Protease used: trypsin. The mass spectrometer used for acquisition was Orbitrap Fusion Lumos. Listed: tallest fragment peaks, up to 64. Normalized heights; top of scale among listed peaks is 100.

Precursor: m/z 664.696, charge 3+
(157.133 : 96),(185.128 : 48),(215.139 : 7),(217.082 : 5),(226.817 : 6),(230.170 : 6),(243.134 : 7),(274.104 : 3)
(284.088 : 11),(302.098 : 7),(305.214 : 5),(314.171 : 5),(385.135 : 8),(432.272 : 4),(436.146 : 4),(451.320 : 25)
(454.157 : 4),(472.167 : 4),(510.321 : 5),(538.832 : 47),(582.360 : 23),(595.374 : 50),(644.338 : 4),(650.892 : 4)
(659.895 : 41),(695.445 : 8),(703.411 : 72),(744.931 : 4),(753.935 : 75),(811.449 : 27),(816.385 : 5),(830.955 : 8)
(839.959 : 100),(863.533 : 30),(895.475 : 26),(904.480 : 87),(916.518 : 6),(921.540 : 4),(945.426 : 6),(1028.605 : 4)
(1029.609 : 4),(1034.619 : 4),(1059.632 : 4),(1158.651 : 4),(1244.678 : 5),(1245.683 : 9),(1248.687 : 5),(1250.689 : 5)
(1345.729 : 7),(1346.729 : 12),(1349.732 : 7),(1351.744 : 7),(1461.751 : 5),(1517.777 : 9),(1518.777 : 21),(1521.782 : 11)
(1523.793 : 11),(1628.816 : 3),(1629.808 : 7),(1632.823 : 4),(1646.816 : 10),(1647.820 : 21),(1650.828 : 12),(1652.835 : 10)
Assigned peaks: 157.133 = a2; 185.128 = b2; 215.139 = LE-CO internal; 217.082 = DT internal; 243.134 = LE internal; 274.104 = GDT internal; 284.088 = EGD-H2O internal; 302.098 = EGD internal; 305.214 = whole tag; 314.171 = b3; 432.272 = y5^2+; 451.320 = y1; 510.321 = y6^2+; 538.832 = y7^2+; 582.360 = y2; 595.374 = y8^2+; 650.892 = y9-H2O^2+; 659.895 = y9^2+; 695.445 = y3; 703.411 = y10^2+; 744.931 = y11-H2O^2+; 753.935 = y11^2+; 811.449 = y12^2+; 830.955 = y13-H2O^2+; 839.959 = y13^2+; 863.533 = y5; 895.475 = y14-H2O^2+; 904.480 = y14^2+; 1059.632 = y7-NH3
Rank 1: ALEGDTSEIGRPAIMK(tmtpro)
Probability: 99%
Also possible: none close
PTMs: a TMTpro tag on K16
Molecular formula: C79[13C]7H147N21[15N]2O28S
Explained intensity: 77%
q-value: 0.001
Protein: Elongation factor Tu (tuf, Q6MJ00)
Measured neutral mass: 1991.066 Da